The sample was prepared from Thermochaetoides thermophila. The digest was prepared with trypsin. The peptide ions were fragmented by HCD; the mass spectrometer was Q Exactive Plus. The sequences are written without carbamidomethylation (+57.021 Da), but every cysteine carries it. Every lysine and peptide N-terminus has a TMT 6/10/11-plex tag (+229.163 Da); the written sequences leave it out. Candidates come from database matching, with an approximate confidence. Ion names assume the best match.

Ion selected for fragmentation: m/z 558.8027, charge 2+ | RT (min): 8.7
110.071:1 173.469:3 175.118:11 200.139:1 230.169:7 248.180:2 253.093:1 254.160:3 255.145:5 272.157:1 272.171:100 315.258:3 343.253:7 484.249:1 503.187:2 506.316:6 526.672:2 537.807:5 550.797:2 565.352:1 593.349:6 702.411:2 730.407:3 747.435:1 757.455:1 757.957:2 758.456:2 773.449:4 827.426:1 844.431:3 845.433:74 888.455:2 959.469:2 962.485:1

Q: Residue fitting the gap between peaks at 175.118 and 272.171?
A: The gap amounts to 97.053; the matching residue is proline (P) at residue mass 97.053.

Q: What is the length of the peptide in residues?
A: The peptide has 7 residues.

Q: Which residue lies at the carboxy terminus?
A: R, arginine.

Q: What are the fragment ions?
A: imm. H (110.071), y1 (175.118), whole tag (230.169), int(HD) (253.093), y2-H2O (254.160), y2-NH3 (255.145), y2 (272.171), a1 (315.258), b1 (343.253), int(YSHD) (503.187), b2 (506.316), a3 (565.352), b3 (593.349), a4 (702.411), b4 (730.407), b5-H2O (827.426), b5 (845.433)

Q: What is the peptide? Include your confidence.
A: IYSHDPR [very strong]

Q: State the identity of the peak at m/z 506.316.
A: The m/z 506.316 peak is b2, meaning the first 2 residues (IY), charge 1+.

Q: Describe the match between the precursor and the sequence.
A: The calculated value is m/z 558.8036, and the resulting error is -1.6 ppm.